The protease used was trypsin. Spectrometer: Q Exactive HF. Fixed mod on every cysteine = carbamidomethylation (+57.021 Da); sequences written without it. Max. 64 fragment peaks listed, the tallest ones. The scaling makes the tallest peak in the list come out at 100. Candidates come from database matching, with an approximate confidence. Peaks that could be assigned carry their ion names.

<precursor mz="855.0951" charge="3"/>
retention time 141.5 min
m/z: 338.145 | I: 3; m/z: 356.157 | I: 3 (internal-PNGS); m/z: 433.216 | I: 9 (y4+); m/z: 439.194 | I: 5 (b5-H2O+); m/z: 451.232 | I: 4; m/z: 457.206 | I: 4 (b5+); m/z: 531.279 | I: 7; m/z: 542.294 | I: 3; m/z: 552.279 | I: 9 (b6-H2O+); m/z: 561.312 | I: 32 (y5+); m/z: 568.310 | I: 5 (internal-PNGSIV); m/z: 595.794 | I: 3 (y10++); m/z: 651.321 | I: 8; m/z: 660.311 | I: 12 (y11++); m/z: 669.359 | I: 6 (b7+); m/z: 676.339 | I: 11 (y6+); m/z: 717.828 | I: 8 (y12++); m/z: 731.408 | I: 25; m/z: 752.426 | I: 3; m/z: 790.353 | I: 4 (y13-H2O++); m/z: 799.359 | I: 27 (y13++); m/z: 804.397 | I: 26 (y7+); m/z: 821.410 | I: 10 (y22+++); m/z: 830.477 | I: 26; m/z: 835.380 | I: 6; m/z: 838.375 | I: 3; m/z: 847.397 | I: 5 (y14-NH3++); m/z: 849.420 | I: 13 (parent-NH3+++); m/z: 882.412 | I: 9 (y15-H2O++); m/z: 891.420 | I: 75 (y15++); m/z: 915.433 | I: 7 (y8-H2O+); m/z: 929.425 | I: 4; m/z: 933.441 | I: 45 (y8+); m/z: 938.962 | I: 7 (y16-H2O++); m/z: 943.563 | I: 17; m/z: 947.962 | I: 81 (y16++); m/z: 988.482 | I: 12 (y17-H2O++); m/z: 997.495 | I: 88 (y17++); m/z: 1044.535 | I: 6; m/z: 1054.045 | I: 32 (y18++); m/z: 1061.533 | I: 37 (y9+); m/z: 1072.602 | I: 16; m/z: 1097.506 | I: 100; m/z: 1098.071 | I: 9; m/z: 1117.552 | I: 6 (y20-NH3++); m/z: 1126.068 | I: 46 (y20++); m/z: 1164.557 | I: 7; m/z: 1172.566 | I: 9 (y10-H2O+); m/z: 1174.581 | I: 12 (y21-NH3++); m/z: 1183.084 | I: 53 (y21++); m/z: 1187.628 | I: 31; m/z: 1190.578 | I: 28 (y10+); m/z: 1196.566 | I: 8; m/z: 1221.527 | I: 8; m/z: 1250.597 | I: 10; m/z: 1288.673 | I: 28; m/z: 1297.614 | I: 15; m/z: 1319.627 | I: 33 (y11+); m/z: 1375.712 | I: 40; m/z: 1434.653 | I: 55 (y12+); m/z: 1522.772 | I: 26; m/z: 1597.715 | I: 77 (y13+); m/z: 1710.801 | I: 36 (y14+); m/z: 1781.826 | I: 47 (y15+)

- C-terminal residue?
  The residue is arginine (R).

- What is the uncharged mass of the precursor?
  2562.263 Da; that is (m/z − 1.00728) times 3.

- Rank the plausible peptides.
  - TPNGSIVIALYDEEKEQDKGNSR (confidence 99%)
Further peaks fit a co-eluting peptide: GQFSTDELVAEVEKR, charge 2, m/z 854.43; its peaks: 731.408 [y6+], 830.477 [y7+], 943.563 [y8+], 1072.602 [y9+], 1187.628 [y10+], 1288.673 [y11+], 1375.712 [y12+], 1522.772 [y13+]